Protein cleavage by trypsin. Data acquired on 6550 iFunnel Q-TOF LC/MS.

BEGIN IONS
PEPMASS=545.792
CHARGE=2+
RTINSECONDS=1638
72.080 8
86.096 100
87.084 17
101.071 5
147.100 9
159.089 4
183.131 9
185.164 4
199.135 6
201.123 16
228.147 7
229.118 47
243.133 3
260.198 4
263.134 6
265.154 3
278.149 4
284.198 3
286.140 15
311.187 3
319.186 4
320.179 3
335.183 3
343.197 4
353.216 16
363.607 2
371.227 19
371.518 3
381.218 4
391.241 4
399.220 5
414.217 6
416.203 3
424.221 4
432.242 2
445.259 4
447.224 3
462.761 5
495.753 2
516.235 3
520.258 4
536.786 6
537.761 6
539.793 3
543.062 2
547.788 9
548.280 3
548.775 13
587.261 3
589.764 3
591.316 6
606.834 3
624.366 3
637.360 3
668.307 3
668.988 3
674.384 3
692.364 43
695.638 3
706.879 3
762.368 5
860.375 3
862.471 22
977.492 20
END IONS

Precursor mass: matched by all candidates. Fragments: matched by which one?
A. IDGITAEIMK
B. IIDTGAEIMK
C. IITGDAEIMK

A - IDGITAEIMK.

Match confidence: 99%
Marked peaks:
immonium L/I	86.10
a2	201.12
b2	229.12
int. EI	243.13
y2	278.15
b3	286.14
int. GITA	343.20
a4	371.23
b4-H2O	381.22
y3	391.24
b4	399.22
prec-H2O 2+	536.79
y5	591.32
y6	692.36
y8	862.47
y9	977.49